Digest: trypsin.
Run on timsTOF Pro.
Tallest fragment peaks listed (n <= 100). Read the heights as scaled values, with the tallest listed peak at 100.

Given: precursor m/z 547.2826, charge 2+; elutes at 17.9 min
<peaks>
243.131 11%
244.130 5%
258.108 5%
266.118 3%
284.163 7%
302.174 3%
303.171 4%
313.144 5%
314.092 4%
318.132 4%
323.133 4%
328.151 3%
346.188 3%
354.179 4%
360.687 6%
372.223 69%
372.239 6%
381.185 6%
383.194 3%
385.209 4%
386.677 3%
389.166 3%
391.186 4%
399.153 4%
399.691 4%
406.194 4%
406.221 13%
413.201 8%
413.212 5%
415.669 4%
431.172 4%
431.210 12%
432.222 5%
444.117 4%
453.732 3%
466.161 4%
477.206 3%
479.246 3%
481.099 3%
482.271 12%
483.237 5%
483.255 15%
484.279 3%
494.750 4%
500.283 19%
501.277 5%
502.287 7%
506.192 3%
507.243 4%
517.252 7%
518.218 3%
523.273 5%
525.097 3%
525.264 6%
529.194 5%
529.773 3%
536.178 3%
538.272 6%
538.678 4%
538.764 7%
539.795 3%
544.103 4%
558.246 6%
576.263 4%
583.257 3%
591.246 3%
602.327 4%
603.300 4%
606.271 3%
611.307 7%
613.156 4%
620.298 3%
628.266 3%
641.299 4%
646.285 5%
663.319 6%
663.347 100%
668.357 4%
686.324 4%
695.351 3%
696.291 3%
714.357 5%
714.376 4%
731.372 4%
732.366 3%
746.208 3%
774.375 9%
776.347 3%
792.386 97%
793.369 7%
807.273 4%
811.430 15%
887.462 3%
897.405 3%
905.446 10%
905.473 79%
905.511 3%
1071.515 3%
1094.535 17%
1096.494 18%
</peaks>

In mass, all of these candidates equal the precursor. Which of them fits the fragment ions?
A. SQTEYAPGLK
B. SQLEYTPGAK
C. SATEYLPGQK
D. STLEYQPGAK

D; STLEYQPGAK. Totals of matched b and y ions: 0 for A, 2 for B, 1 for C and 7 for D.

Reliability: 99%
Identified fragments: 284.163 b3-H2O, 302.174 b3, 354.179 internal QPGA, 372.223 y4, 406.194 internal LEY, 413.201 b4-H2O, 431.210 b4, 483.255 y5-NH3, 494.750 y9-H2O^2, 500.283 y5, 507.243 internal TLEY, 538.272 prec-H2O^2, 538.764 prec-NH3^2, 576.263 b5-H2O, 663.347 y6, 774.375 y7-H2O, 792.386 y7, 887.462 y8-H2O, 905.473 y8